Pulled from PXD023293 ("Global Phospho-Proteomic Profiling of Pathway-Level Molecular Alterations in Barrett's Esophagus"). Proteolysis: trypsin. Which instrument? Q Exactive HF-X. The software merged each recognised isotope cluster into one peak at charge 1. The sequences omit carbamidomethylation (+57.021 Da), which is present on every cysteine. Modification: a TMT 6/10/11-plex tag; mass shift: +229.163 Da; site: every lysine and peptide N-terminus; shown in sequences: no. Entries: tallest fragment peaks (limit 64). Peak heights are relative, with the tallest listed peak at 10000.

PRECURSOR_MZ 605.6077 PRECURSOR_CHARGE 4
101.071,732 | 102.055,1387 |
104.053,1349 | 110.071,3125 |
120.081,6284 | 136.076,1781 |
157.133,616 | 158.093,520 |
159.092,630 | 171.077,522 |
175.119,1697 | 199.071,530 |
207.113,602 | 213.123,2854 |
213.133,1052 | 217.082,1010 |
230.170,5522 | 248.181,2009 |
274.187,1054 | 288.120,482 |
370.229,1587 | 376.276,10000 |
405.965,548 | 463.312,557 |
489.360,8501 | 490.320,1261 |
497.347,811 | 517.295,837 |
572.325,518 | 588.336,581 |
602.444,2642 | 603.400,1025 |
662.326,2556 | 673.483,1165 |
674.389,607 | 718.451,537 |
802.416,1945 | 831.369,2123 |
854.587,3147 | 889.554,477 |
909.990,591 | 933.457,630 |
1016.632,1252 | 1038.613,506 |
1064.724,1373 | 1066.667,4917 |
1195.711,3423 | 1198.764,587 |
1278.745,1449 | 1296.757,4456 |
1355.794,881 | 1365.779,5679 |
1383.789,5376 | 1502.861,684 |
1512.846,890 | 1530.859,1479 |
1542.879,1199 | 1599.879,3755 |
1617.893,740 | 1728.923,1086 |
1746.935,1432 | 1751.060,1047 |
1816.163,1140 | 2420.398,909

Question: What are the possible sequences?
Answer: VKPAPDETSFSEALLK
Conf.: 0.99

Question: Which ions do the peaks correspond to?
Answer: imm(E) = 102.055, imm(F) = 120.081, internal SE-H2O = 199.071, internal SE = 217.082, tag ion = 230.170, internal SEA = 288.120, y1 = 376.276, y2 = 489.360, y3 = 602.444, y4 = 673.483, b4 = 854.587, y6 = 889.554, b6 = 1066.667, b7 = 1195.711, b8-H2O = 1278.745, b8 = 1296.757, a9 = 1355.794, b9-H2O = 1365.779, b9 = 1383.789, a10 = 1502.861, b10-H2O = 1512.846, b10 = 1530.859, b11-H2O = 1599.879, b11 = 1617.893, b12-H2O = 1728.923, b12 = 1746.935

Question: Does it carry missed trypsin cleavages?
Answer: It has none.

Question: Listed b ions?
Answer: b4, b6, b7, b8, b9, b10, b11 and b12.

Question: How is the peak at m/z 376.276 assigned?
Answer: The annotation at m/z 376.276 is y1, which stands for the last residue (K), charge 1+.

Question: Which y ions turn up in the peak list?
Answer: y1, y2, y3, y4 and y6.